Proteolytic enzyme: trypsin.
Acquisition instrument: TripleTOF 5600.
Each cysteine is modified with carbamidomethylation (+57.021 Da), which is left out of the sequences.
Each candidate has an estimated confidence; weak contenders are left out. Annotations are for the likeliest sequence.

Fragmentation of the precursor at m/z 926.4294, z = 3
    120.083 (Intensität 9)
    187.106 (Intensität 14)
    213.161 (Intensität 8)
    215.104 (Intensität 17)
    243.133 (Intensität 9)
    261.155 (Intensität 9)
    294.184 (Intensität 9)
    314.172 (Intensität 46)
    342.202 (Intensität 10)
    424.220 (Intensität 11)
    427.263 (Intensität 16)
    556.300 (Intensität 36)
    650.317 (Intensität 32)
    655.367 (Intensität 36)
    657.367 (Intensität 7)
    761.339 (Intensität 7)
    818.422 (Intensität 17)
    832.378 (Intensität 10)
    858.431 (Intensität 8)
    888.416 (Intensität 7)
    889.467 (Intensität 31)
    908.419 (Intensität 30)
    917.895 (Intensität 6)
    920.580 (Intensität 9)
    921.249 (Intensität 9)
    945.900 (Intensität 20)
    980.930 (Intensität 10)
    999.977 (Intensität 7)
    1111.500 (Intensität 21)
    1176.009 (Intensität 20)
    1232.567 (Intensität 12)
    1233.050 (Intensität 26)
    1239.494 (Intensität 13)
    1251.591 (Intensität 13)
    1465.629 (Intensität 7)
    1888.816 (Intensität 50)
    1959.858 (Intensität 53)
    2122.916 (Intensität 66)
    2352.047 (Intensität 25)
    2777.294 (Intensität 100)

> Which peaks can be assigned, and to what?
261.16 (y(2) +NK), 424.22 (y(3) +Y), 650.32 (y(5) +PE), 1888.82 (y(15)), 1959.86 (y(16) +A), 2122.92 (y(17) +Y), 1111.50 (y(18)++ +V), 1176.01 (y(19)++ +E), 1232.57 (y(20)++ +L), 215.10 (b(2) +DV), 314.17 (b(3) +V), 427.26 (b(4) +L), 556.30 (b(5) +E), 655.37 (b(6) +V), 818.42 (b(7) +Y), 889.47 (b(8) +A), 999.98 (b(17)++), 761.34 (y(6)-H2O), 187.11 (a(2)), 2777.29 (prec), 213.16 (VL internal), 243.13 (LE internal), 342.20 (VLE internal)

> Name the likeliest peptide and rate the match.
1) DVVLEVYAPWCGHCQALEPEYNK (99%)